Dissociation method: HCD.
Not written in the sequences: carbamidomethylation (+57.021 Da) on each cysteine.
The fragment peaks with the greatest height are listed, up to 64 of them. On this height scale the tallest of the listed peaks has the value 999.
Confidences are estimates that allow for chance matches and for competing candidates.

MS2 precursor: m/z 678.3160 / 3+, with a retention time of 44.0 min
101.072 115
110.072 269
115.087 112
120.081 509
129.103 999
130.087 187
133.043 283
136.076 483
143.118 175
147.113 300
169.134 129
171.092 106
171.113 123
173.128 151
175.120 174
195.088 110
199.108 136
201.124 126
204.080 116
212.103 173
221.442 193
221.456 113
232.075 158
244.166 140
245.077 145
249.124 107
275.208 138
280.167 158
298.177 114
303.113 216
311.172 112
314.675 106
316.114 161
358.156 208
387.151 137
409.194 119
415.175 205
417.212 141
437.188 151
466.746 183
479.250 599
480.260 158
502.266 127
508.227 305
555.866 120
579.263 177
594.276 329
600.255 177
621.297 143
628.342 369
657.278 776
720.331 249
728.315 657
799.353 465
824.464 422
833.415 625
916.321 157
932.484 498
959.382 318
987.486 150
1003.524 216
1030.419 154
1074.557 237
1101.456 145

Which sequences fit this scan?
{"KEGGQYGLVAACAAGGQGHAM": "99%"}

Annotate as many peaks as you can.
101.072 -> imm Q, 110.072 -> imm H, 133.043 -> imm C(cam), 136.076 -> imm Y, 303.113 -> internal AAC, 358.156 -> y3, 415.175 -> y4, 417.212 -> b8++, 466.746 -> b9++, 502.266 -> b10++, 600.255 -> y6, 657.278 -> y7, 720.331 -> b7, 728.315 -> y8, 799.353 -> y9, 833.415 -> b8, 932.484 -> b9, 959.382 -> y10, 1003.524 -> b10, 1030.419 -> y11, 1074.557 -> b11, 1101.456 -> y12

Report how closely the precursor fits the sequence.
The error is +0.3 ppm relative to the theoretical m/z of 678.3158.